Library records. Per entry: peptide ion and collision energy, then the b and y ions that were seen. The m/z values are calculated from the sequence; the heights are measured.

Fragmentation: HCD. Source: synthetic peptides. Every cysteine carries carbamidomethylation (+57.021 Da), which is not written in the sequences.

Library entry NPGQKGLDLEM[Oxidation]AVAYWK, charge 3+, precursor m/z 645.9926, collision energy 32
147.113=39% y1
212.103=19% b2
333.192=72% y2
397.183=11% b4
405.709=11% b8 2+
442.720=12% y7 2+
496.255=50% y3
525.278=4% b5
526.772=14% b10 2+
567.293=100% y4
582.299=3% b6
600.290=22% b11 2+
635.808=15% b12 2+
666.361=71% y5
685.343=4% b13 2+
695.383=9% b7
737.398=87% y6
770.397=3% y13 2+
810.410=30% b8
862.937=18% y15 2+
884.433=63% y7
911.464=14% y16 2+
923.495=40% b9
1013.476=23% y8
1052.537=9% b10

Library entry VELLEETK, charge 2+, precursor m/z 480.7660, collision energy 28
147.113=4% y1
229.118=70% b2
248.160=9% y2
310.169=1% y5 2+
342.202=11% b3
366.711=4% y6 2+
431.232=1% y7 2+
455.286=1% b4
506.246=17% y4
619.330=31% y5
732.414=100% y6
861.456=32% y7

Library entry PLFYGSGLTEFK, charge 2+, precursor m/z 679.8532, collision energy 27
147.113=23% y1
211.144=100% b2
294.181=18% y2
358.213=41% b3
521.276=11% b4
524.271=7% y4
665.329=10% b6
694.377=11% y6
781.409=12% y7
838.430=64% y8
1001.494=64% y9
1148.562=96% y10
1261.646=19% y11

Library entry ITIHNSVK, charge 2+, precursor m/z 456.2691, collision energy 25
147.113=24% y1
215.139=51% b2
246.181=4% y2
292.661=13% y5 2+
333.213=4% y3
333.682=3% b6 2+
349.203=64% y6 2+
399.727=99% y7 2+
447.256=50% y4
465.282=7% b4
579.325=3% b5
584.315=72% y5
666.357=9% b6
697.399=100% y6
765.425=11% b7
798.447=68% y7

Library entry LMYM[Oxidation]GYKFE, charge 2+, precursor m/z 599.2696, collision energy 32
148.060=39% y1
245.132=91% b2
295.129=42% y2
395.676=12% y6 2+
408.195=25% b3
423.224=76% y3
477.207=43% y7 2+
542.728=7% y8 2+
555.231=5% b4
586.287=13% y4
612.252=5% b5
643.309=100% y5
775.315=6% b6
790.344=69% y6
903.410=2% b7
953.407=83% y7
1050.479=2% b8
1084.448=21% y8

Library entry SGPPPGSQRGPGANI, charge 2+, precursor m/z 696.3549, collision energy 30
145.061=1% b2
242.114=21% b3
246.145=3% y2
317.182=1% y3
339.166=11% b4
436.219=1% b5
471.256=2% y5
493.241=1% b6
509.757=1% b11 2+
527.275=16% y11 2+
528.278=2% y6
538.268=1% b12 2+
573.786=1% b13 2+
575.802=69% y12 2+
580.273=1% b7
624.328=100% y13 2+
630.808=2% b14 2+
652.839=3% y14 2+
684.379=3% y7
708.331=1% b8
812.437=4% y8
864.432=2% b9
899.469=4% y9
921.454=2% b10
956.491=7% y10
1018.506=1% b11
1053.544=61% y11
1075.528=1% b12
1146.565=3% b13
1150.596=61% y12
1247.649=1% y13
1260.608=1% b14

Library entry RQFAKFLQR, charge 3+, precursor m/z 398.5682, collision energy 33
175.119=41% y1
208.634=1% y3 2+
216.621=1% b3 2+
252.140=1% b4 2+
282.169=5% y4 2+
285.167=54% b2
303.178=48% y2
316.187=1% b5 2+
346.216=5% y5 2+
389.722=20% b6 2+
416.262=100% y3
432.235=50% b3
446.264=2% b7 2+
455.269=1% y7 2+
503.272=59% b4
510.293=1% b8 2+
519.298=1% y8 2+
563.330=100% y4
631.367=28% b5
691.425=16% y5
762.462=3% y6
778.436=1% b6
891.520=1% b7
909.531=1% y7
1037.589=1% y8

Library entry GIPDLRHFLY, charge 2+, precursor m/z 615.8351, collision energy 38
171.113=13% b2
182.081=21% y1
295.165=22% y2
368.200=1% y5 2+
395.222=3% b7 2+
424.742=10% y6 2+
442.234=1% y3
468.756=5% b8 2+
530.782=50% y8 2+
579.293=10% y4
652.378=6% b6
735.394=13% y5
789.437=10% b7
848.478=100% y6
936.505=4% b8
963.505=35% y7
1049.589=1% b9
1060.557=87% y8

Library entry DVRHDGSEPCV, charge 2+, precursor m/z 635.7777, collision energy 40
118.086=11% y1
278.117=94% y2
312.148=10% b5 2+
340.659=18% b6 2+
371.204=32% b3
375.170=100% y3
384.175=26% b7 2+
448.696=24% b8 2+
497.223=24% b9 2+
508.263=27% b4
623.290=52% b5
680.311=19% b6
767.343=21% b7
896.386=72% b8

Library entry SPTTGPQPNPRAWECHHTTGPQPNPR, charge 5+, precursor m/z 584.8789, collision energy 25
175.119=1% y1
185.092=6% b2
242.137=19% y4 2+
272.172=8% y2
286.140=2% b3
354.693=1% y6 2+
383.204=1% y7 2+
386.215=4% y3
387.187=2% b4
444.209=6% b5
483.267=100% y4
541.262=2% b6
552.781=1% y10 2+
606.278=3% b16 3+
648.640=1% y16 3+
651.964=1% b17 3+
669.320=2% b7
685.646=2% b18 3+
719.005=2% y18 3+
719.329=2% b19 3+
738.336=24% b20 3+
751.356=7% y19 3+
760.368=1% b14 2+
770.687=2% b21 3+
813.373=7% b22 3+
840.383=1% b15 2+
845.400=1% y22 3+
845.724=1% b23 3+
908.913=1% b16 2+
1027.966=1% b18 2+

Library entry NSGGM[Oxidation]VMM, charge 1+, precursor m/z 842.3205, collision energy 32
202.082=28% b2
259.104=11% b3
281.099=14% y2
316.125=68% b4
380.167=6% y3
463.161=100% b5
527.203=16% y4
562.229=35% b6

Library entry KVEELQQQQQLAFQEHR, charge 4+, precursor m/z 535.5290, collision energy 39
156.593=2% y2 2+
175.119=60% y1
228.171=8% b2
243.632=1% b4 2+
285.143=2% y4 2+
312.178=78% y2
357.213=17% b3
358.677=19% y5 2+
364.203=3% b6 2+
394.196=18% y6 2+
428.232=3% b7 2+
441.220=41% y3
450.738=9% y7 2+
486.256=50% b4
514.259=2% y12 3+
569.279=68% y4
599.340=48% b5
716.347=93% y5
727.398=26% b6
787.385=100% y6
827.426=2% y13 2+
855.457=6% b7
900.469=42% y7
983.516=1% b8
1028.527=16% y8
1156.586=6% y9

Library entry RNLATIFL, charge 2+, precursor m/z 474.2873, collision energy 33
132.102=22% y1
228.140=1% b4 2+
271.151=1% b2
278.664=2% b5 2+
279.170=41% y2
384.235=3% b3
455.272=6% b4
556.320=55% b5
669.404=100% b6
816.473=29% b7

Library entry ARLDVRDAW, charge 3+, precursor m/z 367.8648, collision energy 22
205.097=17% y1
228.146=2% b2
228.632=1% b4 2+
276.134=1% y2
323.669=8% y5 2+
341.230=1% b3
356.217=8% b6 2+
413.730=69% b7 2+
449.249=100% b8 2+
456.257=63% b4
515.775=1% y8 2+
547.262=7% y4
555.325=1% b5
646.331=2% y5
761.358=1% y6